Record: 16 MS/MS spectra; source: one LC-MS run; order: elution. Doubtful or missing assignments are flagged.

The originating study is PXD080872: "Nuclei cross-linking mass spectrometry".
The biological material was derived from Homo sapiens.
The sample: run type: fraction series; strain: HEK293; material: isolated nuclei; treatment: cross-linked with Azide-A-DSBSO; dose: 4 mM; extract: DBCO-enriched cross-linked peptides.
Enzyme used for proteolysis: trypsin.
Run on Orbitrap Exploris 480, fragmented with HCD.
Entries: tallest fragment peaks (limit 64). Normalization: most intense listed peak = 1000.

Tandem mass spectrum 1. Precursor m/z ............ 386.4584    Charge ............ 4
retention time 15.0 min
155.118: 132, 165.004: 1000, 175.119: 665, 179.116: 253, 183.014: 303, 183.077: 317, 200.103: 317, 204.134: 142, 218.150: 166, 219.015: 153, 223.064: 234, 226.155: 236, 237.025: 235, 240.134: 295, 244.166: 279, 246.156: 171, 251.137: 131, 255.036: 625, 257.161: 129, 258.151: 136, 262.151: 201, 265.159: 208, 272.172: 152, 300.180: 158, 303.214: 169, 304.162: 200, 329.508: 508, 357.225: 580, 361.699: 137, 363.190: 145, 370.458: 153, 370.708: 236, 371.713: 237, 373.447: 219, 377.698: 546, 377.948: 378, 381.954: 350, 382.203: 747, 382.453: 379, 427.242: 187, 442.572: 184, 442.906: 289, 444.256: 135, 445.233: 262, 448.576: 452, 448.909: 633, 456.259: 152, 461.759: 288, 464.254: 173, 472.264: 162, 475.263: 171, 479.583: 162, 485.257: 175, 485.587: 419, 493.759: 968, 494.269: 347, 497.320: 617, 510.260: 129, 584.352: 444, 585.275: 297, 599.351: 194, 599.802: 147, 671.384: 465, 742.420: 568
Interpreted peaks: 183.077 [b2-NH3], 200.103 [b2], 226.155 [y2-H2O], 244.166 [y2], 329.508 [y9+++], 363.190 [y10+++], 370.458 [precursor-CH4SO++++], 370.708 [precursor-CH4SO++++ M+1], 371.713 [y7++], 381.954 [precursor-H2O++++], 382.203 [precursor-NH3++++], 382.453 [precursor-NH3++++ M+1], 445.233 [y8++], 448.576 [y12+++], 448.909 [y12+++ M+1], 456.259 [b4], 461.759 [y9-CH4SO++], 493.759 [y9++], 497.320 [y4], 584.352 [y5], 599.802 [y11-NH3++], 671.384 [y6], 742.420 [y7]
Ranked matches: {"AQKQTPM(ox)ASSPRPK": "near certain"}
Bond coverage: 9 of 13 | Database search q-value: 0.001 | Source protein: Heterochromatin protein 1-binding protein 3 (HP1BP3, Q5SSJ5) | Position in protein: 147-160 | Organism: Homo sapiens | Measured neutral mass: 1541.804 Da

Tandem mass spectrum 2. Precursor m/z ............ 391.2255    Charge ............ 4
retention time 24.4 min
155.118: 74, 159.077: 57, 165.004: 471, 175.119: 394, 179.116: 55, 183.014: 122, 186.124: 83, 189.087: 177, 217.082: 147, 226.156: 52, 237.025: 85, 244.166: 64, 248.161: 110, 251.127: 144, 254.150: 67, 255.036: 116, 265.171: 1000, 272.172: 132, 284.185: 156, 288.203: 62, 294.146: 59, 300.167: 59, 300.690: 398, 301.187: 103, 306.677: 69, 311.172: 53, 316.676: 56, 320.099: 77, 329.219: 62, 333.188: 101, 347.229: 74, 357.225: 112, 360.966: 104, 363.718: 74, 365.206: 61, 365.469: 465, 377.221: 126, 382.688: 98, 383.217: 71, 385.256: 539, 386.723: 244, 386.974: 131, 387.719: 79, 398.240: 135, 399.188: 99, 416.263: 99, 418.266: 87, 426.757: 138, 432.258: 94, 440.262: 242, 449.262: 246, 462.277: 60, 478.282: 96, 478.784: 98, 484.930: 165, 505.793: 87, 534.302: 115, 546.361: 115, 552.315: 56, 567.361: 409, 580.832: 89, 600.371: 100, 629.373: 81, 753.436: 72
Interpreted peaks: 175.119 [y1], 272.172 [y2], 301.187 [b3], 311.172 [b7-H2O++], 377.221 [y7++], 386.723 [precursor-H2O++++], 386.974 [precursor-NH3++++], 398.240 [b4], 426.757 [y8++], 440.262 [y4], 462.277 [y9++], 505.793 [y10++], 534.302 [y11++], 552.315 [b6], 753.436 [y7]
Ranked matches: {"KTAPPGSAVGKQPAPR": "near certain"}
Bond coverage: 10 of 15 | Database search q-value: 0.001 | Source protein: Death-inducer obliterator 1 (DIDO1, Q9BTC0) | Position in protein: 549-564 | Organism: Homo sapiens | Measured neutral mass: 1560.873 Da

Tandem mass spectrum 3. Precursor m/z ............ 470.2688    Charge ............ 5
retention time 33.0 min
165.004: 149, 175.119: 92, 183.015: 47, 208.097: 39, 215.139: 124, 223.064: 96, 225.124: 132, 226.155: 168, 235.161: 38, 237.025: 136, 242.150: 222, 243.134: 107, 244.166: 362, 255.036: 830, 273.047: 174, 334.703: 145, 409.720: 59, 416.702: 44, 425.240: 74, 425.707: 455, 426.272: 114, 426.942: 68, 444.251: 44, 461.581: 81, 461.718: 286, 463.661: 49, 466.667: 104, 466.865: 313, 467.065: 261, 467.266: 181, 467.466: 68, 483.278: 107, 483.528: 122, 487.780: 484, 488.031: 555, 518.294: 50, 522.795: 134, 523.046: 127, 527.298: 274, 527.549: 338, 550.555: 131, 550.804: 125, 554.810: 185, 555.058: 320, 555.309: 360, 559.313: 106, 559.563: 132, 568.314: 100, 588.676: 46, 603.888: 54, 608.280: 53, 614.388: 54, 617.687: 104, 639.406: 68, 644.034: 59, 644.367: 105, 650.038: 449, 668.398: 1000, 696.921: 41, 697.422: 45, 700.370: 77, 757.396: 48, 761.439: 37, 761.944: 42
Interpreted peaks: 225.124 [b2-NH3], 226.155 [y2-H2O], 235.161 [y4++], 242.150 [b2], 244.166 [y2], 466.667 [precursor-H2O^5], 466.865 [precursor-NH3^5], 467.065 [precursor-NH3^5 M+1], 467.266 [precursor-NH3^5 M+2], 467.466 [precursor-NH3^5 M+3], 588.676 [y16+++], 603.888 [y11++], 617.687 [y17+++], 639.406 [y12++], 650.038 [y18+++], 696.921 [y13++], 697.422 [y13++ M+1], 761.439 [y14++], 761.944 [y14++ M+1]
Ranked matches: {"LQGTPSNKEDAAARKPLTPKPK": "very likely"}
Bond coverage: 10 of 21 | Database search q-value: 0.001 | Source protein: Histone-lysine N-methyltransferase 2D (KMT2D, O14686) | Position in protein: 4502-4523 | Organism: Homo sapiens | Measured neutral mass: 2346.308 Da

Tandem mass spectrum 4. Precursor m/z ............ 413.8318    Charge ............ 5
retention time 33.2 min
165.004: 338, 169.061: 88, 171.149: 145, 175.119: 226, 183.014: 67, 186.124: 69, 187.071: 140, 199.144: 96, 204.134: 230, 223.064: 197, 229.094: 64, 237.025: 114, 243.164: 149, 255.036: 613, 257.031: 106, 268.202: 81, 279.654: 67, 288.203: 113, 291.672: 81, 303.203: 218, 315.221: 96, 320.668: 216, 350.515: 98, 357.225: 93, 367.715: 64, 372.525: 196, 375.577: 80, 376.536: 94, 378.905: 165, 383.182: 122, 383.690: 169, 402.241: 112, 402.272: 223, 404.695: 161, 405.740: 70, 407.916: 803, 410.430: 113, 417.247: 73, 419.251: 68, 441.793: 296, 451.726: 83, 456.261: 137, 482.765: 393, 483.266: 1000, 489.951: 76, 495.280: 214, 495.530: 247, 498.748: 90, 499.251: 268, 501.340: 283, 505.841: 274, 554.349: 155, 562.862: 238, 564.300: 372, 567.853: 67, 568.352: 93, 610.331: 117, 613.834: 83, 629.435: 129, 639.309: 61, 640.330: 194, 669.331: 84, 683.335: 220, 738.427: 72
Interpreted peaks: 175.119 [y1], 376.536 [y10+++], 410.430 [precursor-NH3^5], 451.726 [y8++], 489.951 [y13+++], 564.300 [y10++], 613.834 [y11++]
Ranked matches: {"SGRPAELKVPKDRPQGSSR": "very likely"}
Bond coverage: 5 of 18 | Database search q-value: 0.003 | Source protein: Calmodulin-regulated spectrin-associated protein 1 (CAMSAP1, Q5T5Y3) | Position in protein: 1101-1119 | Organism: Homo sapiens | Measured neutral mass: 2064.123 Da

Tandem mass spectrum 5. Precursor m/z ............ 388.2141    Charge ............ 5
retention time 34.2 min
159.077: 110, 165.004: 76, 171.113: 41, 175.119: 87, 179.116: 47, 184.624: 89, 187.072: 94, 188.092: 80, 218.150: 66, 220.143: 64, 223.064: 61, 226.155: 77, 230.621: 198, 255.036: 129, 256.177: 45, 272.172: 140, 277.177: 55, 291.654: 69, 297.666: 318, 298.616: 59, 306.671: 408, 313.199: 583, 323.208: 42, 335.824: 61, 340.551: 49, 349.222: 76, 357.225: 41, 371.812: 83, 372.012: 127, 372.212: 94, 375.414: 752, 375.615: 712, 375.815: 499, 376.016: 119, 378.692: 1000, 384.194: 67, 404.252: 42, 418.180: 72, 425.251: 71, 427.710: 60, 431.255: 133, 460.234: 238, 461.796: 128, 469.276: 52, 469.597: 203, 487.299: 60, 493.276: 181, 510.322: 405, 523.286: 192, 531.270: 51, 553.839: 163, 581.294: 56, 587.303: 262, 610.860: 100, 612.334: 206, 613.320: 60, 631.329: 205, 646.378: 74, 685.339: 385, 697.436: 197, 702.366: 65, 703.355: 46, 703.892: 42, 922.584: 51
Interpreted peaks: 175.119 [y1], 230.621 [b4++], 256.177 [b2], 272.172 [y2], 313.199 [b3], 323.208 [internal PPK], 340.551 [y9+++], 349.222 [y6++], 375.414 [precursor-CH4SO^5], 375.615 [precursor-CH4SO^5 M+1], 375.815 [precursor-CH4SO^5 M+2], 376.016 [precursor-CH4SO^5 M+3], 431.255 [y12+++], 460.234 [b4], 461.796 [y8++], 469.597 [y13+++], 487.299 [y4], 493.276 [y14+++], 510.322 [y9++], 531.270 [b5], 553.839 [y10++], 610.860 [y11++], 646.378 [y12++], 697.436 [y6], 703.892 [y13++], 922.584 [y8]
Ranked matches: {"RVGM(ox)ADANSPPKPLSKPR": "near certain"}
Bond coverage: 13 of 17 | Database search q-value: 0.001 | Source protein: DNA (cytosine-5)-methyltransferase 1 (DNMT1, P26358) | Position in protein: 119-136 | Organism: Homo sapiens | Measured neutral mass: 1936.034 Da

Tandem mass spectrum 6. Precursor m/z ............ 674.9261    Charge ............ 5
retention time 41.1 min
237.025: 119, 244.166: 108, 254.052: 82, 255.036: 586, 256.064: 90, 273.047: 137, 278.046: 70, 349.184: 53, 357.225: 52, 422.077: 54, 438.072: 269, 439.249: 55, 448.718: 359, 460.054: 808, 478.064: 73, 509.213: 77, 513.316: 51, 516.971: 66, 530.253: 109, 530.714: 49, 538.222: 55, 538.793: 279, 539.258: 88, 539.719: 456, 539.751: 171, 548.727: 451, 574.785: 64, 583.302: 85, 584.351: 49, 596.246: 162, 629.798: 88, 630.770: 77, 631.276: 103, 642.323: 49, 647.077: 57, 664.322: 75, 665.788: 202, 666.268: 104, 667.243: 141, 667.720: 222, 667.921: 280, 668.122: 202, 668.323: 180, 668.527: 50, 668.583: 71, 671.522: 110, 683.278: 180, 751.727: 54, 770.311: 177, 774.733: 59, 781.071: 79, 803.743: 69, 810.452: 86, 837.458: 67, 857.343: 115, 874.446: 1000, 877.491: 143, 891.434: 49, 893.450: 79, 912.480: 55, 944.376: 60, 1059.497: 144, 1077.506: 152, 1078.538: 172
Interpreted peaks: 349.184 [y3], 509.213 [y4], 574.785 [b12-NH3++], 583.302 [b12++], 596.246 [y5], 671.522 [precursor-NH3^5], 683.278 [y6], 751.727 [b24+++], 770.311 [y7], 837.458 [b8], 857.343 [y8], 944.376 [y9]
Ranked matches: {"ARPPKESAPSSGPPPKPPVSSGSGSSSSSSSC(cam)SSR": "very likely"}
Bond coverage: 10 of 34 | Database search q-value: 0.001 | Source protein: Splicing factor, arginine/serine-rich 19 (SCAF1, Q9H7N4) | Position in protein: 795-829 | Organism: Homo sapiens | Measured neutral mass: 3369.594 Da

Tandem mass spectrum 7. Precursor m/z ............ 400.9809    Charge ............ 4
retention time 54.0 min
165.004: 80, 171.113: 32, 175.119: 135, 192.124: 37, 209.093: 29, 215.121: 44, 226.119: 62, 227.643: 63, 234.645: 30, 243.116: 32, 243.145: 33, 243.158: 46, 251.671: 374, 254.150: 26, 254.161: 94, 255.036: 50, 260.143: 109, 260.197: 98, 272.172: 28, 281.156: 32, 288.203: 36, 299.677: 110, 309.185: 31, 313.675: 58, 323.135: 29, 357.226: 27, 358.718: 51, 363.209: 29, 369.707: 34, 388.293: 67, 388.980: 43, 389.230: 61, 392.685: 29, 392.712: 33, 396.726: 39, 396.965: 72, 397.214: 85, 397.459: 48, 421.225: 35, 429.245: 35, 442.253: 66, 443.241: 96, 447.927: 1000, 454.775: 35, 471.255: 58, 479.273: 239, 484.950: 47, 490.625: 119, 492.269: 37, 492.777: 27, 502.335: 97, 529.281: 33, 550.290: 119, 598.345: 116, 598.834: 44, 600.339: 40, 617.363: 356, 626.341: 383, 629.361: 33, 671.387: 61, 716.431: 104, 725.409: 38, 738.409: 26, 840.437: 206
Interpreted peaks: 226.119 [internal PAG], 243.116 [b2-NH3], 243.145 [internal NK], 243.158 [y4-NH3++], 251.671 [y4++], 254.161 [internal PR], 260.143 [b2], 260.197 [y2], 309.185 [y5++], 358.718 [y6++], 369.707 [b7++], 388.293 [y3], 396.726 [precursor-NH3++++], 443.241 [b8++], 447.927 [y12+++], 471.255 [internal DNKL], 479.273 [internal PRPAG], 490.625 [y13+++], 492.777 [b9++], 502.335 [y4], 550.290 [b10++], 600.339 [y5-NH3], 617.363 [y5], 626.341 [internal PRPAGF], 671.387 [y12++], 716.431 [y6], 738.409 [b7]
Ranked matches: {"MKPRPAGFVDNKLK": "near certain"}
Bond coverage: 8 of 13 | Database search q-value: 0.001 | Source protein: Nuclear valosin-containing protein-like (NVL, O15381) | Position in protein: 1-14 | Organism: Homo sapiens | Measured neutral mass: 1599.894 Da

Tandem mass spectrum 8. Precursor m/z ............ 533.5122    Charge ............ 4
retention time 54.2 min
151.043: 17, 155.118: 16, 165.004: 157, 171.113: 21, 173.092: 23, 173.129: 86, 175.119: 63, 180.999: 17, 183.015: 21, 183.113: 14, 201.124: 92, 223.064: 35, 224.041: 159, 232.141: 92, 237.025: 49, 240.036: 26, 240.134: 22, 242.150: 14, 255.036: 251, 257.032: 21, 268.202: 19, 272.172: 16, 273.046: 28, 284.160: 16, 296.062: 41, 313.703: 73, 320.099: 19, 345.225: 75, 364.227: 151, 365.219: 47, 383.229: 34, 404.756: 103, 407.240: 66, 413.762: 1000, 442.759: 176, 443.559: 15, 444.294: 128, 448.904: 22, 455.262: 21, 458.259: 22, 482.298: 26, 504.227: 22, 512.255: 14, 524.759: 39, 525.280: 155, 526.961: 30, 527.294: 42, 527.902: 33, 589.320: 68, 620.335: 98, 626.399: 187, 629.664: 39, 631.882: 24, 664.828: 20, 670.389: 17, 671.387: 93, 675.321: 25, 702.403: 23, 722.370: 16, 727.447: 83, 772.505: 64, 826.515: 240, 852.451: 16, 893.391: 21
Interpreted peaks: no assignments
Ranked matches: no peptide assigned
Measured neutral mass: 2130.020 Da

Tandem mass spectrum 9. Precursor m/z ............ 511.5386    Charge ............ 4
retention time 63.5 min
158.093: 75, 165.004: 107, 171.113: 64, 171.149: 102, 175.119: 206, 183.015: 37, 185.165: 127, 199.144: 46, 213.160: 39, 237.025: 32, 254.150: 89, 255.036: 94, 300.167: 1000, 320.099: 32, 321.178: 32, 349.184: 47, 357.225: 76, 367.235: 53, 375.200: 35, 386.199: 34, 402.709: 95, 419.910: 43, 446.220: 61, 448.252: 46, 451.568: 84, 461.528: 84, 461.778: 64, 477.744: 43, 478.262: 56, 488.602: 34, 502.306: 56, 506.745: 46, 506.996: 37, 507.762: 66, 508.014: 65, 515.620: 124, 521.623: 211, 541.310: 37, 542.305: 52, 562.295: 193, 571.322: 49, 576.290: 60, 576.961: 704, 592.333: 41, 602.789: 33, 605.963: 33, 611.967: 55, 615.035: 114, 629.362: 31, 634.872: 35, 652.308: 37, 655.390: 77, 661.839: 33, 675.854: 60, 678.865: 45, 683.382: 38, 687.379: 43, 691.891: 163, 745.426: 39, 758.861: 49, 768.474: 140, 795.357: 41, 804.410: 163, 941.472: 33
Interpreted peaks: 158.093 [y1-NH3], 175.119 [y1], 349.184 [y3], 448.252 [y4], 562.295 [y5], 571.322 [b5], 634.872 [b12++], 678.865 [y13-NH3++], 683.382 [b13-NH3++], 687.379 [y13++], 691.891 [b13++]
Ranked matches: {"KVNQTVAALKTNNVNVSSR": "very likely"}
Bond coverage: 8 of 18 | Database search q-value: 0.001 | Source protein: Ribonuclease H2 subunit B (RNASEH2B, Q5TBB1) | Position in protein: 170-188 | Organism: Homo sapiens | Measured neutral mass: 2042.125 Da

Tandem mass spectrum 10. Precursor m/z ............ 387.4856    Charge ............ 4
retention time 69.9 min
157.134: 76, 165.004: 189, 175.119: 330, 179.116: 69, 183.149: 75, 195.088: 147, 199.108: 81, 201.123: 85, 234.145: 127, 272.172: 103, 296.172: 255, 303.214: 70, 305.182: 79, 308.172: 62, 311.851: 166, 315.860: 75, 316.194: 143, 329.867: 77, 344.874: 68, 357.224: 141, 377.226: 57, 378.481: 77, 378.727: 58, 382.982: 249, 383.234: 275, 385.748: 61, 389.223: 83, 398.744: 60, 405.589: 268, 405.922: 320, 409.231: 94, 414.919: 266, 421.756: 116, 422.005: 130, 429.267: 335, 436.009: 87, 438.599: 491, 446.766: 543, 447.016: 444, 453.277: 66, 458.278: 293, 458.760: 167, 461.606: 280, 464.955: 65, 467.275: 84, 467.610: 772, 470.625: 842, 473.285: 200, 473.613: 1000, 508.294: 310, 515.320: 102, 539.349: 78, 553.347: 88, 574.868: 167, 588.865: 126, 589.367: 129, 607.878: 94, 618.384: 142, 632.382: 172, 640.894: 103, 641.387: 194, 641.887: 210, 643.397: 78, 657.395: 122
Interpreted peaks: 195.088 [b2], 201.123 [y4-NH3++], 234.145 [y2], 305.182 [y3], 308.172 [b3], 311.851 [b8+++], 344.874 [b9+++], 377.226 [b10+++], 382.982 [precursor-H2O++++], 383.234 [precursor-H2O++++ M+1], 385.748 [y7++], 389.223 [b7++], 414.919 [b11+++], 438.599 [b12+++], 458.760 [b8-NH3++], 467.275 [b8++], 467.610 [b13+++], 470.625 [y13+++], 508.294 [b9-NH3++], 515.320 [y5], 657.395 [b12++]
Ranked matches: {"HGIVRVDRVPLASK": "near certain"}
Bond coverage: 10 of 13 | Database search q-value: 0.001 | Source protein: Transcription initiation factor TFIID subunit 7 (TAF7, Q15545) | Position in protein: 53-66 | Organism: Homo sapiens | Measured neutral mass: 1545.913 Da

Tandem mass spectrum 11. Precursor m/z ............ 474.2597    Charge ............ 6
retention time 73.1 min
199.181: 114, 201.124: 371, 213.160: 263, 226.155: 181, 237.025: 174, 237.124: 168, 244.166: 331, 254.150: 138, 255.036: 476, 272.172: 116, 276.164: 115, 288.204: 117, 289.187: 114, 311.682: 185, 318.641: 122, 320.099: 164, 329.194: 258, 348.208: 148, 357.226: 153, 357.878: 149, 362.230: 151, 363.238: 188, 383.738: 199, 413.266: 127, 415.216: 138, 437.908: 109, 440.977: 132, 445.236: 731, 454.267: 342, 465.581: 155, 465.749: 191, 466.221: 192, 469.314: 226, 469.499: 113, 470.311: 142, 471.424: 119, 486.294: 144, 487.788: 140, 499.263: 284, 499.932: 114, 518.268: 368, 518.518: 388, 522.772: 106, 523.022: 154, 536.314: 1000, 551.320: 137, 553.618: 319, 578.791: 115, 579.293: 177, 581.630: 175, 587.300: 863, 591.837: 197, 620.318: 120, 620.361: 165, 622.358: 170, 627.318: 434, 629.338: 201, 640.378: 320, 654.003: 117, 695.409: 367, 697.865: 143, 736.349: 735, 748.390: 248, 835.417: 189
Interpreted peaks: 226.155 [b4-H2O++], 276.164 [y2], 357.226 [internal ISR], 465.581 [y12+++], 469.314 [b4], 471.424 [precursor-NH3^6], 486.294 [y8++], 499.263 [y13+++], 553.618 [y14+++], 587.300 [y15+++], 629.338 [y11++], 640.378 [b7], 654.003 [y17+++], 697.865 [y12++], 748.390 [y13++]
Ranked matches: {"VKQIGGGIQSITYTHNGDISRKPNTR": "very likely"}
Bond coverage: 10 of 25 | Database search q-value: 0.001 | Source protein: DNA-directed RNA polymerase, mitochondrial (POLRMT, O00411) | Position in protein: 1088-1113 | Organism: Homo sapiens | Measured neutral mass: 2839.515 Da

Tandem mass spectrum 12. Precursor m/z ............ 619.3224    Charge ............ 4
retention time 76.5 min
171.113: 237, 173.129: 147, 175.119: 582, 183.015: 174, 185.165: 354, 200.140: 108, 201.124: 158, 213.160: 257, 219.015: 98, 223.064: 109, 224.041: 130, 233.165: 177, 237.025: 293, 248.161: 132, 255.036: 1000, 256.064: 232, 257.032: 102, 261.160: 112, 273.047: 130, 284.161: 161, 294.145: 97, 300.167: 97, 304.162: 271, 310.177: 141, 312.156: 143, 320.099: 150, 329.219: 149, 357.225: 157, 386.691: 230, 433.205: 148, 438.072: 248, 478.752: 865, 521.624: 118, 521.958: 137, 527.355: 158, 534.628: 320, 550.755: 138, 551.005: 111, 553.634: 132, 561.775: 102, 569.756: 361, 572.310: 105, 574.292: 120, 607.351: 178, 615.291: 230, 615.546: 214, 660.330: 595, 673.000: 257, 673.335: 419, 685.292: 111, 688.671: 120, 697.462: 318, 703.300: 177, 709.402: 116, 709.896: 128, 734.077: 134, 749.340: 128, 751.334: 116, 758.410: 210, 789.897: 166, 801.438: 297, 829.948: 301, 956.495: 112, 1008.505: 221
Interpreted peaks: 534.628 [y17+++], 553.634 [y18+++], 607.351 [y13++], 685.292 [b10-H2O], 697.462 [y6-NH3], 703.300 [b10], 801.438 [y17++], 829.948 [y18++]
Ranked matches: {"ASGSGGGSAALGPSGFGPSGGSGTKLPKK": "toss-up"}
Measured neutral mass: 2473.260 Da

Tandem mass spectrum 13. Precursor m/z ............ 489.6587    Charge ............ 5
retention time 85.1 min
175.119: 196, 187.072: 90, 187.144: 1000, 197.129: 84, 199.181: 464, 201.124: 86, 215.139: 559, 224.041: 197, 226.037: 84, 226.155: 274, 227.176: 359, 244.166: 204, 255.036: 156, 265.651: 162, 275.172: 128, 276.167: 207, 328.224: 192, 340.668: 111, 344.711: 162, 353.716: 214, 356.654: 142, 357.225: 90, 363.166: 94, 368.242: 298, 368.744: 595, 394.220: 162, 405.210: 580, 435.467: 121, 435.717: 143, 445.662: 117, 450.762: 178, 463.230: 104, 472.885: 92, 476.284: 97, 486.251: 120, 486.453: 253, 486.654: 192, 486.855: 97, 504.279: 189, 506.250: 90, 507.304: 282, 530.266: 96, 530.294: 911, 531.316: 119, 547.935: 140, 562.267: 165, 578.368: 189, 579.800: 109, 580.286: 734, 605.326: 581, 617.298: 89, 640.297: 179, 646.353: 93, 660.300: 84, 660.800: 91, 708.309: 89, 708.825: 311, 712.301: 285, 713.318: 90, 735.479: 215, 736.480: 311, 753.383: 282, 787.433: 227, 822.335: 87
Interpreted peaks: 197.129 [a2], 344.711 [b6-H2O++], 353.716 [b6++], 472.885 [y11+++], 486.251 [precursor-NH3^5], 486.453 [precursor-NH3^5 M+1], 486.654 [precursor-NH3^5 M+2], 486.855 [precursor-NH3^5 M+3], 547.935 [y13+++], 578.368 [b5], 580.286 [y14+++], 660.300 [y10++], 660.800 [y10++ M+1], 708.825 [y11++]
Ranked matches: {"(pyro)-QLKPKQPPKPPQIHYC(cam)DVC(cam)K": "very likely"}
Bond coverage: 5 of 19 | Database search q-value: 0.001 | Source protein: Zinc finger RNA-binding protein (ZFR, Q96KR1) | Position in protein: 318-337 | Organism: Homo sapiens | Measured neutral mass: 2443.257 Da

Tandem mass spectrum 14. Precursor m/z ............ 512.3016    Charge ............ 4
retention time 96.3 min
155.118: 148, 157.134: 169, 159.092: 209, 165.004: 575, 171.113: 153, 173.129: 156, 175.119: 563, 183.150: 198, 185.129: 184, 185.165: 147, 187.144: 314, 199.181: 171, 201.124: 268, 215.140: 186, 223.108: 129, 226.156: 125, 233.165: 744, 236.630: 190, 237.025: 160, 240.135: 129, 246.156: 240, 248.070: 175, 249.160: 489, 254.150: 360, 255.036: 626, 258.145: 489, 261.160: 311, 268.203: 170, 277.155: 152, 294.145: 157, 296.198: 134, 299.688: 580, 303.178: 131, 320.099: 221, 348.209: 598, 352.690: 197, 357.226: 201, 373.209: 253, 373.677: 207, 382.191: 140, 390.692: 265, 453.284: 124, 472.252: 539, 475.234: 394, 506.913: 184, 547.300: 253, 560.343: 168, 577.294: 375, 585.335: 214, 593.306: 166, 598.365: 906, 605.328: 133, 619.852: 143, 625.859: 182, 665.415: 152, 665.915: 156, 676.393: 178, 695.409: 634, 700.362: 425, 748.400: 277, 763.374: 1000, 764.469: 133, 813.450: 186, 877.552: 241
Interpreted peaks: 248.070 [b2], 254.150 [internal VPG], 258.145 [y2-H2O], 348.209 [y6++], 373.209 [y3], 453.284 [internal PGLGK], 475.234 [b4], 560.343 [y10++], 619.852 [b12++], 676.393 [b13++], 695.409 [y6]
Ranked matches: {"SC(cam)KVPGLGKPLTLPPKPEK": "very likely"}
Bond coverage: 6 of 18 | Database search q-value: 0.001 | Source protein: 182 kDa tankyrase-1-binding protein (TNKS1BP1, Q9C0C2) | Position in protein: 1689-1707 | Organism: Homo sapiens | Measured neutral mass: 2045.177 Da

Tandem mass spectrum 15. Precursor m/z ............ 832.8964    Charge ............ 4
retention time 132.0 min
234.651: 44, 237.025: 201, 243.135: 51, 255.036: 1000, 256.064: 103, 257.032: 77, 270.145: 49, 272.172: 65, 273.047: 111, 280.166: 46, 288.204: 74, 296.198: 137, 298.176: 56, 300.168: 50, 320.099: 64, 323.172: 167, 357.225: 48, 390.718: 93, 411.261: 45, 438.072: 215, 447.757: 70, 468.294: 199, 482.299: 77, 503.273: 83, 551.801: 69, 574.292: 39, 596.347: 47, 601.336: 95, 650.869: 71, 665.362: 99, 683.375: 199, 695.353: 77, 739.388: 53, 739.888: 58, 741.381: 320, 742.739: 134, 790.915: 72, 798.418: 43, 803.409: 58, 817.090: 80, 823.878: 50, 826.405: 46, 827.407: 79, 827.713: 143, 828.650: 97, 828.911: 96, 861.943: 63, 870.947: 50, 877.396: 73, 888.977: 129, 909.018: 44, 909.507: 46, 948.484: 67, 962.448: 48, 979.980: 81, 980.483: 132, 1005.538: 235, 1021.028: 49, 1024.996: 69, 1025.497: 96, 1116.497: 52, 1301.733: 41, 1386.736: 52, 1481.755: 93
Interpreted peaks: no assignments
Ranked matches: none found
Measured neutral mass: 3327.556 Da

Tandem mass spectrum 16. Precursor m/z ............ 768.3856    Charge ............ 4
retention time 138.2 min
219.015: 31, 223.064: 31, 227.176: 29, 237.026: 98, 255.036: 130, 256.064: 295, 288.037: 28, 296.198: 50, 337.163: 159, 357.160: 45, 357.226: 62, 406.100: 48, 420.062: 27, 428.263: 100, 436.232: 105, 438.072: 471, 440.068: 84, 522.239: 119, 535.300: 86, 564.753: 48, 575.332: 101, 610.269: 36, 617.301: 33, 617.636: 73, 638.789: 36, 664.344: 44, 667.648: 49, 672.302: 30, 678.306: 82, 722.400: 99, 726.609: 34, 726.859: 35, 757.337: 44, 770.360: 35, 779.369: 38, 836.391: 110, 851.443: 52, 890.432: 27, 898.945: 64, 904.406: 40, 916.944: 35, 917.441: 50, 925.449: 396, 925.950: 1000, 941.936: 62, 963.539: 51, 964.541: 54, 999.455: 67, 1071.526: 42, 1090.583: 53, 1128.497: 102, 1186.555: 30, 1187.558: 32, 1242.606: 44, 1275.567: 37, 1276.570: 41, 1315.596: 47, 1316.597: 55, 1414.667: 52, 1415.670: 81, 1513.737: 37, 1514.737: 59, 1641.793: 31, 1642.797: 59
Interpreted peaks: no assignments
Ranked matches: unassigned
Measured neutral mass: 3069.513 Da